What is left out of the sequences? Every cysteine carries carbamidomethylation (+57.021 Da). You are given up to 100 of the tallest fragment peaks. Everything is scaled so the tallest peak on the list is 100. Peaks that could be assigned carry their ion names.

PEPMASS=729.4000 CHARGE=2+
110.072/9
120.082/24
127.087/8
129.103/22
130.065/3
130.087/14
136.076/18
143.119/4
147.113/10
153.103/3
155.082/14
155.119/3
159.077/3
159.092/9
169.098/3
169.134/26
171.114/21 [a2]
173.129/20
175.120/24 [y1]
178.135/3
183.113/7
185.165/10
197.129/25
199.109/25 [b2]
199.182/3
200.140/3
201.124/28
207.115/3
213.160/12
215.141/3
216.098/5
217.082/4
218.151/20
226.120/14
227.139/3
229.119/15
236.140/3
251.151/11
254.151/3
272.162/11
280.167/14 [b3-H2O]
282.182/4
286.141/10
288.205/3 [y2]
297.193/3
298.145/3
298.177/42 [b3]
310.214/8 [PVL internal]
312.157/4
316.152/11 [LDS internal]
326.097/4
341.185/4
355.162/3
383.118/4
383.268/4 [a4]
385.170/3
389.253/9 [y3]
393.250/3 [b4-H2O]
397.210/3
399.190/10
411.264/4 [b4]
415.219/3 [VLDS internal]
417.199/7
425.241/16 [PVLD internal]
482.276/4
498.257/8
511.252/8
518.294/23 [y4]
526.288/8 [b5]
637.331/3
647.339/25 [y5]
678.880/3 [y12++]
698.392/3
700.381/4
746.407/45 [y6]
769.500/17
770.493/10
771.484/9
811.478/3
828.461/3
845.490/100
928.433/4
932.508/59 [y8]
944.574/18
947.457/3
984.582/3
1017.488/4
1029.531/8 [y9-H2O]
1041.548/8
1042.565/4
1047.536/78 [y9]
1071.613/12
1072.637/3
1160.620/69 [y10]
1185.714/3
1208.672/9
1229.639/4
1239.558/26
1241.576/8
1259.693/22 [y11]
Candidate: TPVLDSVVEETLR - confident, 99%
Mods: none | Chemical formula: C63H108N16O23 | Calculated mass: 1456.7773 Da | Precursor error: +5.6 ppm | Matched intensity: 42% | Bonds covered: 11 of 12 | Source protein: 7-alpha-hydroxycholest-4-en-3-one 12-alpha-hydroxylase (CYP8B1, Q9UNU6) | Location: 337-349 | Organism: Homo sapiens | Neutral mass: 1456.785 Da | Residues the ladder does not order: S6-V7

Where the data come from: Biological source: Homo sapiens. Dissociation method: HCD.